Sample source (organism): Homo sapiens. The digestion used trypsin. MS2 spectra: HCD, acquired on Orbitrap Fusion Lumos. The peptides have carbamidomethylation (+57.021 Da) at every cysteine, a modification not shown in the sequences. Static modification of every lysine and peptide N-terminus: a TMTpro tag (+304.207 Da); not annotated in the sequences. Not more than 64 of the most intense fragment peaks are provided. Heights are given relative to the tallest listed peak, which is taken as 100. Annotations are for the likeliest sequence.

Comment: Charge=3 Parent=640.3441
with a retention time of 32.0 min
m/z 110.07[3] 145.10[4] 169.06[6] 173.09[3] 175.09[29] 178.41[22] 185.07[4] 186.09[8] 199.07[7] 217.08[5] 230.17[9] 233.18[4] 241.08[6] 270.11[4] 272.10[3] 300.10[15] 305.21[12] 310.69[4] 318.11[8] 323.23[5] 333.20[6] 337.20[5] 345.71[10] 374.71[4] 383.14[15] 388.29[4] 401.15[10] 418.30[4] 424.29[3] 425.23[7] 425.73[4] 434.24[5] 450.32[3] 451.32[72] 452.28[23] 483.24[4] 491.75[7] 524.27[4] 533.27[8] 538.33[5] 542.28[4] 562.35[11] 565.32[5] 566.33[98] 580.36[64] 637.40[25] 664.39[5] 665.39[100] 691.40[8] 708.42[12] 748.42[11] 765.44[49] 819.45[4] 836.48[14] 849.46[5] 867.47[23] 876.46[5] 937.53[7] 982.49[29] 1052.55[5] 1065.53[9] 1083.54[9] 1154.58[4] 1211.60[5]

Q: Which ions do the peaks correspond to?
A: 451.32 [y1 +K] | 580.36 [y2 +E] | 708.42 [y3 +Q] | 765.44 [y4 +G] | 836.48 [y5 +A] | 937.53 [y6 +T] | 1052.55 [y7 +D] | 452.28 [b1 +F] | 566.33 [b2 +N] | 665.39 [b3 +V] | 867.47 [b4 +W(ox)] | 982.49 [b5 +D] | 1083.54 [b6 +T] | 1154.58 [b7 +A] | 1211.60 [b8 +G] | 562.35 [y2-H2O] | 691.40 [y3-NH3] | 345.71 [y3-H2O++] | 748.42 [y4-NH3] | 374.71 [y4-NH3++] | 819.45 [y5-NH3] | 849.46 [b4-H2O] | 1065.53 [b6-H2O] | 424.29 [a1] | 538.33 [a2] | 637.40 [a3] | 145.10 [internal TA-CO] | 173.09 [internal TA] | 186.09 [internal GQ] | 199.07 [internal DT-H2O] | 217.08 [internal DT] | 318.11 [internal W(ox)D] | 305.21 [tag ion]

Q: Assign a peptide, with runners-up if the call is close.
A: FNVW(ox)DTAGQEK
Reliability: 0.90

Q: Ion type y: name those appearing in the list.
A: y1, y2, y3, y4, y5, y6 and y7.

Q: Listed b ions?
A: b1, b2, b3, b4, b5, b6, b7 and b8.